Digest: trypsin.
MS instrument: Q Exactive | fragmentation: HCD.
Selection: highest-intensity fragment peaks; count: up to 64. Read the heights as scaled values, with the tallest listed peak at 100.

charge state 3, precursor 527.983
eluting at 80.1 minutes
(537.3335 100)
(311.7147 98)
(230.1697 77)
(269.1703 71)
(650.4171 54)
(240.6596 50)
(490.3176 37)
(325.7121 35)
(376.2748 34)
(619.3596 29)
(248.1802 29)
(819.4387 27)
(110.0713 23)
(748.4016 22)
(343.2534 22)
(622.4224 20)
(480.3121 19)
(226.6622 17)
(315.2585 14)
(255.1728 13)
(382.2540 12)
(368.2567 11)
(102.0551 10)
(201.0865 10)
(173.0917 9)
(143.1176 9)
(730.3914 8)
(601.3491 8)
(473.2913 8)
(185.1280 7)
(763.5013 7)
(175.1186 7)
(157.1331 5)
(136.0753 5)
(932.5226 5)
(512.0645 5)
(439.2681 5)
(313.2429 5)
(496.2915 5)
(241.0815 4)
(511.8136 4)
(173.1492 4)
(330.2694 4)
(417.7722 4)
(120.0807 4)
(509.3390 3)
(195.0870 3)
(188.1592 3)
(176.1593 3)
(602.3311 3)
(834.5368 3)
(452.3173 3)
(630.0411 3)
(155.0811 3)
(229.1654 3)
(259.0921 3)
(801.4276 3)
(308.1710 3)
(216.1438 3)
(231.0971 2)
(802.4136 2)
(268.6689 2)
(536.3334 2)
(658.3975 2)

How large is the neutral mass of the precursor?
Result 1580.927 Da; calc: (m/z − 1.00728) × 3.

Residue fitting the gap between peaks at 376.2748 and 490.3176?
Taking the difference yields 114.0428, in agreement with asparagine (N), residue mass 114.0429.

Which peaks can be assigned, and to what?
376.2748 (y1) | 490.3176 (y2) | 619.3596 (y3) | 748.4016 (y4) | 819.4387 (y5) | 932.5226 (y6) | 343.2534 (b1) | 480.3121 (b2) | 240.6596 (b2++) | 537.3335 (b3) | 269.1703 (b3++) | 650.4171 (b4) | 325.7121 (b4++) | 763.5013 (b5) | 382.2540 (b5++) | 834.5368 (b6) | 417.7722 (b6++) | 473.2913 (y2-NH3) | 601.3491 (y3-H2O) | 602.3311 (y3-NH3) | 730.3914 (y4-H2O) | 801.4276 (y5-H2O) | 802.4136 (y5-NH3) | 315.2585 (a1) | 452.3173 (a2) | 509.3390 (a3) | 622.4224 (a4) | 157.1331 (internal IA-CO) | 173.0917 (internal AE-CO) | 185.1280 (internal IA) | 195.0870 (internal HG) | 201.0865 (internal AE) | 231.0971 (internal EE-CO) | 241.0815 (internal EE-H2O) | 259.0921 (internal EE) | 308.1710 (internal HGI) | 102.0551 (imm E) | 110.0713 (imm H) | 230.1697 (intact tag)

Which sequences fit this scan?
[+229.1629]-IHGIIAEENK[+229.1629] - high

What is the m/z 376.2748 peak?
For m/z 376.2748, the assignment is y1: the last residue (K), charge 1+.

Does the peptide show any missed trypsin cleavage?
It has none.

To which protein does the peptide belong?
TBC1 domain family member 9B (Tbc1d9b, Q5SVR0), residues 115 to 124.

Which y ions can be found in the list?
y1, y2, y3, y4, y5 and y6.